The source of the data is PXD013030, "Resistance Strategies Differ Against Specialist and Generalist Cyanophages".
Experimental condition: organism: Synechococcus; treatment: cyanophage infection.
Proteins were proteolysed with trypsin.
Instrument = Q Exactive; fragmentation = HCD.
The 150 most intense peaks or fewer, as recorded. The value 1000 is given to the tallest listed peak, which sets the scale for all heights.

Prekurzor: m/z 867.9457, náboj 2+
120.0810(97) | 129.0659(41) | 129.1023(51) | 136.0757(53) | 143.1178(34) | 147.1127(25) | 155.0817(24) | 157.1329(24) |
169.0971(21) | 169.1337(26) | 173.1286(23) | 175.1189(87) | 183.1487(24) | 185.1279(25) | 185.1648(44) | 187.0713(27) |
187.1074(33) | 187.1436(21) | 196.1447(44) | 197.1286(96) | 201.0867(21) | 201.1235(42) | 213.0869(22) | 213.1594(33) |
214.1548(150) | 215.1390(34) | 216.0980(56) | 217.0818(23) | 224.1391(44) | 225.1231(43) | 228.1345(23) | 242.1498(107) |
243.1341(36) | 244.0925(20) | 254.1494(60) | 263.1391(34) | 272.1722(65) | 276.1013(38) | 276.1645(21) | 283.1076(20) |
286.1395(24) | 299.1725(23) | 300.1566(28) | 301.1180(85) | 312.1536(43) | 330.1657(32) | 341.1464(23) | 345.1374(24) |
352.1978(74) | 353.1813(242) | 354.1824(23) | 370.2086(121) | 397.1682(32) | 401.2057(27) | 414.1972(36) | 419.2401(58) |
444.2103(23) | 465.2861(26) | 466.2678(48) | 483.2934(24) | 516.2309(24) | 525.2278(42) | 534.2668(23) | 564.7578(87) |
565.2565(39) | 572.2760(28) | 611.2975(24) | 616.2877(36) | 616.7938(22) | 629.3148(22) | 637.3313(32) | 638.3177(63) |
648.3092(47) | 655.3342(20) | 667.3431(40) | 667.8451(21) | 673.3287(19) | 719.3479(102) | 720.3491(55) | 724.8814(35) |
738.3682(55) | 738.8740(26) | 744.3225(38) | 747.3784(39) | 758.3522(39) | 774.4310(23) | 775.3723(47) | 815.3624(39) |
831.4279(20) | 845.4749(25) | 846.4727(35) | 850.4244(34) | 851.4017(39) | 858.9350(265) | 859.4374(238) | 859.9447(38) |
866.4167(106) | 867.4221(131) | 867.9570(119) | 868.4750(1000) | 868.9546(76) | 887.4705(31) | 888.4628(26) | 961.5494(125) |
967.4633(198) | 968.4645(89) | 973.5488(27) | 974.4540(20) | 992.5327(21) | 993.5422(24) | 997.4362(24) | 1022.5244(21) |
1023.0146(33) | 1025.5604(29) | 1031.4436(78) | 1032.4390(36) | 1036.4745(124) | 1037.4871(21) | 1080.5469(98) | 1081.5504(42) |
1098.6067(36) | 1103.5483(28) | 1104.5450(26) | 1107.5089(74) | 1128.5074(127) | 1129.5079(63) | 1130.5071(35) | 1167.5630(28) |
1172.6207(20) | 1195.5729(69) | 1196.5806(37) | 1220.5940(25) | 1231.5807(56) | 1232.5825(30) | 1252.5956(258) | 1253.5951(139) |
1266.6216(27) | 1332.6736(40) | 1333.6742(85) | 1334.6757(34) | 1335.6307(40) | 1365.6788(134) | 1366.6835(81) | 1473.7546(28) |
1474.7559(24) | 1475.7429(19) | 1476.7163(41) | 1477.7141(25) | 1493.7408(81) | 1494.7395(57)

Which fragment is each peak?
y2: 263.1391
y3: 419.2401
y4: 534.2668
y5: 648.3092
y6: 719.3479
y8: 967.4633
y9: 1080.5469
y10: 1195.5729
y11: 1252.5956
y12: 1365.6788
y13: 1493.7408
y13 2+: 747.3784
b2: 242.1498
b3: 370.2086
b4: 483.2934
b6: 655.3342
y13-NH3: 1476.7163
y13-H2O 2+: 738.3682
b2-H2O: 224.1391
b2-NH3: 225.1231
b3-H2O: 352.1978
b3-NH3: 353.1813
b4-H2O: 465.2861
b4-NH3: 466.2678
b6-H2O: 637.3313
b6-NH3: 638.3177
a2: 214.1548
prec-H2O 2+: 858.9350
int(IT-CO): 187.1436
int(IT-H2O): 197.1286
int(IT): 215.1390
int(LGD): 286.1395
int(QLG): 299.1725
int(DIT-H2O): 312.1536
int(DIT): 330.1657
int(QLGD): 414.1972
imm F: 120.0810
b3-NH3 isotope: 354.1824
y6 isotope: 720.3491
y13-H2O 2+ isotope: 738.8740
prec-H2O 2+ isotope: 859.4374
prec-H2O 2+ 2nd isotope: 859.9447
y8 isotope: 968.4645
y9 isotope: 1081.5504
y10 isotope: 1196.5806
y11 isotope: 1253.5951
y12 isotope: 1366.6835
y13-NH3 isotope: 1477.7141
y13 isotope: 1494.7395

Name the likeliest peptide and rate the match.
QIQLGDITFANDRPF
Reliability: 0.99

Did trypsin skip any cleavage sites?
It has none.

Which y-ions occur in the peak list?
y2, y3, y4, y5, y6, y8, y9, y10, y11, y12 and y13.

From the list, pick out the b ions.
b2, b3, b4 and b6.